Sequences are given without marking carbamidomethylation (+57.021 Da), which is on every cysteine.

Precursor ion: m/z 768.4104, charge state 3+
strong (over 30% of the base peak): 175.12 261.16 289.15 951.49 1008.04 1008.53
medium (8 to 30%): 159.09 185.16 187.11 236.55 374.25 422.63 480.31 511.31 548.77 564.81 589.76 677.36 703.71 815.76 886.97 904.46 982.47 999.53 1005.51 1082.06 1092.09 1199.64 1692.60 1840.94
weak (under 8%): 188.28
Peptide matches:
#1 (ac)-VFLENVIRDAVTYTEHAKR (prob. 99%)
PTMs: acetylation on the N-terminus | Monoisotopic mass: 2302.2070 Da | Backbone bonds with an ion: 10 of 18 | Protein: Histone H4 (H4C1, P62805) | Residues: 61-79 | Order not fixed by the main ion series: V1-F2, N5-D9, Y13-E15, A17-K18
Ion assignments: 175.12 is y1 | 261.16 is a2 | 289.15 is b2 | 374.25 is y3 | 511.31 is y4 | 564.81 is b9++ | 886.97 is y15++ | 904.46 is y7 | 951.49 is y16++ | 999.53 is y17-NH3++ | 1005.51 is y8 | 1008.04 is y17++ | 1199.64 is b10

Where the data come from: The sample comes from Homo sapiens. The sample: material: monocyte culture supernatant (secretome); method: SDS-PAGE in-gel digest, nanoLC-MS/MS Q Exactive HCD, label-free. The proteins had been digested by trypsin. The spectra were recorded with HCD fragmentation.